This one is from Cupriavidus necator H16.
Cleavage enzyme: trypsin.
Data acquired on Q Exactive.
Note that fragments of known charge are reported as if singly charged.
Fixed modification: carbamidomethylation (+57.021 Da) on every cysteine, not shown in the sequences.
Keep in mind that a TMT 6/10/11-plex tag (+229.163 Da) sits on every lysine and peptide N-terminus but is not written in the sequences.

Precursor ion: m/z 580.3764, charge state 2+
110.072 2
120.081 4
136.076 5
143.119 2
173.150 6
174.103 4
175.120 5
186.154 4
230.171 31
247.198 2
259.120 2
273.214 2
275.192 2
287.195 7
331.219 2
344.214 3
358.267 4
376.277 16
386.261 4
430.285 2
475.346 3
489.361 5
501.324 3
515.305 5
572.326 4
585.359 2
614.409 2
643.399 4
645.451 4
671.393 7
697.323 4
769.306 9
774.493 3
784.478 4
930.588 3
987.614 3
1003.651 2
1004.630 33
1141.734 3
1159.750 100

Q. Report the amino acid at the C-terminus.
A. Lysine, symbol K.

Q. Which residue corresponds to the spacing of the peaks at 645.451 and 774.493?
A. Delta = 129.042; match: glutamate (E) (residue mass 129.043).

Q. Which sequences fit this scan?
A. GVEGVIK (prob. 99%)

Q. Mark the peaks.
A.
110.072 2 ?
120.081 4 ?
136.076 5 ?
143.119 2 ?
173.150 6 ?
174.103 4 ?
175.120 5 ?
186.154 4 ?
230.171 31 whole tag
247.198 2 ?
259.120 2 ?
273.214 2 ?
275.192 2 ?
287.195 7 b1
331.219 2 ?
344.214 3 ?
358.267 4 a2
376.277 16 y1
386.261 4 b2
430.285 2 ?
475.346 3 ?
489.361 5 y2
501.324 3 ?
515.305 5 b3
572.326 4 b4
585.359 2 ?
614.409 2 ?
643.399 4 a5
645.451 4 y4
671.393 7 b5
697.323 4 ?
769.306 9 ?
774.493 3 y5
784.478 4 b6
930.588 3 ?
987.614 3 ?
1003.651 2 ?
1004.630 33 ?
1141.734 3 ?
1159.750 100 precursor

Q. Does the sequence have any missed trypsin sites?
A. There are none.

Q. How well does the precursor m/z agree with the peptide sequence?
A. With a calculated m/z of 580.3762, the error comes to +0.4 ppm.

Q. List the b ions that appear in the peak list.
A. b1, b2, b3, b4, b5 and b6.

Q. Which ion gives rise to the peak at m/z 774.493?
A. The peak at m/z 774.493 is the ion y5, which here means the last 5 residues (EGVIK), charge 1+.